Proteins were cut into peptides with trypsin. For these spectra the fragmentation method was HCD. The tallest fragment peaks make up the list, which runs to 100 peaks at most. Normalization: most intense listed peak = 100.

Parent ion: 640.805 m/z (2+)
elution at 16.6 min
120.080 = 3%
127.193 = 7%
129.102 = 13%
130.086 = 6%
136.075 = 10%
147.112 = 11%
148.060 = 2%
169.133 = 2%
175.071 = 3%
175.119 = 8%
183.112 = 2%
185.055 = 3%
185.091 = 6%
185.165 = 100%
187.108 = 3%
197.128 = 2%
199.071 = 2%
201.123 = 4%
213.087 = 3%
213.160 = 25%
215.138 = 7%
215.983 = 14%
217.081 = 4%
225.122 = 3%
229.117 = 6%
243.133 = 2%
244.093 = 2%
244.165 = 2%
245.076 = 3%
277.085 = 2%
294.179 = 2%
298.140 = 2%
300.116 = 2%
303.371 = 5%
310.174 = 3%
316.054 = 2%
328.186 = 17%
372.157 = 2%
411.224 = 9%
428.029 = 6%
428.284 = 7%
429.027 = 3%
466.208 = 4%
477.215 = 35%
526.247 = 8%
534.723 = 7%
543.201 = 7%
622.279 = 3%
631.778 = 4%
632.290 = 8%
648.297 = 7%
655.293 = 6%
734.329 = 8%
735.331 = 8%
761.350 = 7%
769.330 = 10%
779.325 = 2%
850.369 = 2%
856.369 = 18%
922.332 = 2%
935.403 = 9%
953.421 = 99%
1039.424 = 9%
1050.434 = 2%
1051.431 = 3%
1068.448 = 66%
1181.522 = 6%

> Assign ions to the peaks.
{"y1": 147.112, "y2": 310.174, "y3": 411.224, "y4": 526.247, "y5": 655.293, "y6": 769.330, "y7": 856.369, "y8": 953.421, "y8++": 477.215, "y9": 1068.448, "y9++": 534.723, "y10": 1181.522, "b2": 213.160, "b3": 328.186, "y1-H2O": 129.102, "y1-NH3": 130.086, "y8-H2O": 935.403, "y9-H2O": 1050.434, "y9-NH3": 1051.431, "a2": 185.165, "precursor-NH3++": 632.290, "PS internal": 185.091, "N(deam)T-H2O internal": 199.071, "ID-CO internal": 201.123, "DP internal": 213.087, "N(deam)T internal": 217.081, "ID internal": 229.117, "NE internal": 244.093, "EN(deam) internal": 245.076, "PSNEN(deam) internal": 543.201, "Y immonium": 136.075}

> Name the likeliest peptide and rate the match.
VIDPSNEN(deam)TYK
ID confidence: high, 99%

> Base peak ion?
m/z 185.165 corresponds to a2, i.e. the first 2 residues (VI), charge 1+, minus CO.

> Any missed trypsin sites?
None.

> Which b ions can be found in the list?
b2 and b3.

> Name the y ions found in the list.
y1, y2, y3, y4, y5, y6, y7, y8, y9 and y10.